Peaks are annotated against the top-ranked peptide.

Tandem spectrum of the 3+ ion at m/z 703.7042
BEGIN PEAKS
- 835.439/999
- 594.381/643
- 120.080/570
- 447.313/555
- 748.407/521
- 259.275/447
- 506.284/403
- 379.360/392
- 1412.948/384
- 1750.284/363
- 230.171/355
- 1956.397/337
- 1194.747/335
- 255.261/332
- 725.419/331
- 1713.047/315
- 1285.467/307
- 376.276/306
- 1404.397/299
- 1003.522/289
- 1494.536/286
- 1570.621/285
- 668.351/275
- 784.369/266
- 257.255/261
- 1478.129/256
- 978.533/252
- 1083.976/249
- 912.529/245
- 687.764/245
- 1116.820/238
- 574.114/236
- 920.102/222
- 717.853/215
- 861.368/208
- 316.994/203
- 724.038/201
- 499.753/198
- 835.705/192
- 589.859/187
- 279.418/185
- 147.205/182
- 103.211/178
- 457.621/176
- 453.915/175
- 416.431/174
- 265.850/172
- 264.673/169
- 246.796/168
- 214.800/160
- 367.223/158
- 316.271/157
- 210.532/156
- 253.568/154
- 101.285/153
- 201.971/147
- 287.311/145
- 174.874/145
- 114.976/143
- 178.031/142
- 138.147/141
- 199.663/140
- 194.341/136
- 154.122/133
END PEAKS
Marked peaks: 376.276 (y1 +K(+229.16)), 447.313 (y2 +A), 594.381 (y3 +F), 725.419 (y4 +M), 506.284 (b2 +(+229.16)-EF), 748.407 (b4 +LE), 835.439 (b5 +S), 1003.522 (b7-H2O), 120.080 (F immonium), 230.171 (tag ion)
Potential peptides:
1. (+229.16)-EFLESVSFSEMFAK(+229.16) (confidence 99%)
Elemental formula: C92[13C]8H151N17[15N]2O28S
Monoisotopic mass: 2108.0906 Da
Matched intensity: 29%
Bonds covered: 7 of 13
Organism: Mytilus galloprovincialis

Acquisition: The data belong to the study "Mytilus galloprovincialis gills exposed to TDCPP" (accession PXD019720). Taxonomy: Mytilus galloprovincialis. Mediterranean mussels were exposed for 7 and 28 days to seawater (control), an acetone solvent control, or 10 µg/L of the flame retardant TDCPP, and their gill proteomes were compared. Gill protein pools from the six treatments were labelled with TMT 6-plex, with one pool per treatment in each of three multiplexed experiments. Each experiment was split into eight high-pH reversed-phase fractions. Experimental condition: run type: fraction series; material: gills; mixed conditions: control, solvent control (acetone) and TDCPP 10 µg/L at 7 and 28 days; extract: high pH reversed-phase peptide fraction; fraction: fraction 6. Proteolysis: trypsin. Measured on LTQ Orbitrap Elite.